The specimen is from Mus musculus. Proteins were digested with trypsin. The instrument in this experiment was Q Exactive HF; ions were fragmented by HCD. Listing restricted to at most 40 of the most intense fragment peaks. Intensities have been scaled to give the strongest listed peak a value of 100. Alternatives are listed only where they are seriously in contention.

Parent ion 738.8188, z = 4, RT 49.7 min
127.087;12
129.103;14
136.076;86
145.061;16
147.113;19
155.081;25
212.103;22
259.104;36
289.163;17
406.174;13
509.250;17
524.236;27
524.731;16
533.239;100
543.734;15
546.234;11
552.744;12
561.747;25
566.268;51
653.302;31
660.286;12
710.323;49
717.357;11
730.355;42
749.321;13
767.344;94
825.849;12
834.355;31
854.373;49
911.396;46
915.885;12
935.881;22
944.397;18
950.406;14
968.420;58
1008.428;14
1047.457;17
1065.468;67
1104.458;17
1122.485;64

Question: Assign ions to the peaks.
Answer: y3 +GGR (289.163) | y5 +GY (509.250) | y6 +G (566.268) | y7 +S (653.302) | y8 +G (710.323) | y9 +G (767.344) | y10 +S (854.373) | y11 +G (911.396) | y12 +G (968.420) | b2 +SG (145.061) | b3 +N (259.104) | b4 +F (406.174) | b10 (1008.428) | b11 +G (1065.468) | b12 +G (1122.485) | b12²⁺ (561.747) | b18²⁺ (834.355) | b19²⁺ +Y (915.885) | b20²⁺ +G (944.397) | y12-H2O (950.406) | y13-H2O²⁺ (524.236) | y13-NH3²⁺ (524.731) | b11-H2O (1047.457) | b12-H2O (1104.458) | b12-H2O²⁺ (552.744) | b18-NH3²⁺ (825.849) | b20-NH3²⁺ (935.881) | GP-CO internal (127.087) | GP internal (155.081) | GGP internal (212.103) | PYGGGN internal (546.234) | immonium Y (136.076)

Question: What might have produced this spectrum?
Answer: SGNFGGSRNMGGPYGGGNYGPGGSGGSGGYGGR (confidence 99%)

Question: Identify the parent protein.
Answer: Heterogeneous nuclear ribonucleoproteins A2/B1 (Hnrnpa2b1, O88569), residues 318 to 350.